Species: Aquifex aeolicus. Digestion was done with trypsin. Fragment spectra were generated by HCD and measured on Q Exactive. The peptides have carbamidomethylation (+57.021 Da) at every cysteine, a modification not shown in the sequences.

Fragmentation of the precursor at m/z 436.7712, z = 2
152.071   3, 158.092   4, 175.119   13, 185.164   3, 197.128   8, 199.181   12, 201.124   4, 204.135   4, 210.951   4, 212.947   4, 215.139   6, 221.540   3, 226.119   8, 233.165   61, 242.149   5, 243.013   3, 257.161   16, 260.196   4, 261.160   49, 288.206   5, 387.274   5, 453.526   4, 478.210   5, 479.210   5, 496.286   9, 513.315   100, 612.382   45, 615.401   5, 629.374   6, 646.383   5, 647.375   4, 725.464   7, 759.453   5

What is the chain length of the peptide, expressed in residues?
Residues: 7.

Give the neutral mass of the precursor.
It comes to 871.528 Da, via (m/z − 1.00728) × 2.

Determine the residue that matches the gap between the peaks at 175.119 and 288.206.
A difference of 113.087 is observed; it matches leucine or isoleucine (L/I), residue mass 113.084.

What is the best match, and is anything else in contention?
1. FLVPQIR 99%

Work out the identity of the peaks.
  158.092 y1-NH3
  175.119 y1
  197.128 internal VP
  226.119 internal PQ
  233.165 a2
  242.149 internal QI
  257.161 y4 2+
  261.160 b2
  288.206 y2
  496.286 y4-NH3
  513.315 y4
  612.382 y5
  725.464 y6

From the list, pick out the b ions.
b2.

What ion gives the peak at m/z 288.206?
The signal at m/z 288.206 is annotated y2: the last 2 residues (IR), charge 1+.

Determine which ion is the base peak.
mz=513.315; ion=y4; description=the last 4 residues (PQIR), charge 1+

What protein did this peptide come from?
Putative gluconeogenesis factor (aq_778, O66974), residues 202 to 208.